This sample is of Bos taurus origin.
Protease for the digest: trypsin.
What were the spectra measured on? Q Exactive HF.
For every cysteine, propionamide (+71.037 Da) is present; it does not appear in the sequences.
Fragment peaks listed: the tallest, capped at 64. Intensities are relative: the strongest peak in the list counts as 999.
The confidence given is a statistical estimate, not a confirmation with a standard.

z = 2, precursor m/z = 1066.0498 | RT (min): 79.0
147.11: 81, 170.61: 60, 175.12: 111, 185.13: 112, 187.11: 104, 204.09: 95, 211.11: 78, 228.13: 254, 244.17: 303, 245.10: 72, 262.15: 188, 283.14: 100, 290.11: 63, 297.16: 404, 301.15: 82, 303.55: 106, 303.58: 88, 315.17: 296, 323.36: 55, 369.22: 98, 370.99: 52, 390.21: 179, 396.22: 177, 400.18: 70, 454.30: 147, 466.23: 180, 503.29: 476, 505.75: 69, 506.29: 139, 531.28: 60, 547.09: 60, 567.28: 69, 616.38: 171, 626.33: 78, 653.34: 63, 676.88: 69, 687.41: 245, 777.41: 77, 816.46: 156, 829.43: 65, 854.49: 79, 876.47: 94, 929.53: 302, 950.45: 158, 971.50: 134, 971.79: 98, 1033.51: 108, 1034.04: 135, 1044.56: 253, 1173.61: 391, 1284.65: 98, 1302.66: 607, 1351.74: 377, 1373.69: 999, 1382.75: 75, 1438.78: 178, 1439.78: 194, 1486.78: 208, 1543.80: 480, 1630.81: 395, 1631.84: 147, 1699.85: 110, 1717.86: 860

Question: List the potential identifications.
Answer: INSVSSGLAEEDLEAILQSR
Conf.: 99%

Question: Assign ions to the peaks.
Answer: y1 (175.12), y2 (262.15), y3 (390.21), y4 (503.29), y5 (616.38), y6 (687.41), y7 (816.46), y8 (929.53), y9 (1044.56), y10 (1173.61), y11 (1302.66), y12 (1373.69), y13 (1486.78), y14 (1543.80), y15 (1630.81), y16 (1717.86), b2 (228.13), b3 (315.17), y11-18 (1284.65), y16-18 (1699.85), b2-17 (211.11), b3-18 (297.16), b4-18 (396.22), int(LA) (185.13), int(SV) (187.11), int(NSV-18) (283.14), int(NSV) (301.15)
Likely co-fragmented peptide: KYTLPPGVDPTLVSSSLSPEGTLTVEAPLPK, charge 3, m/z 1065.25; its peaks: y1 (147.11), y2 (244.17), y4 (454.30), b4 (506.29), y8 (854.49), y13 (1351.74), y14 (1438.78)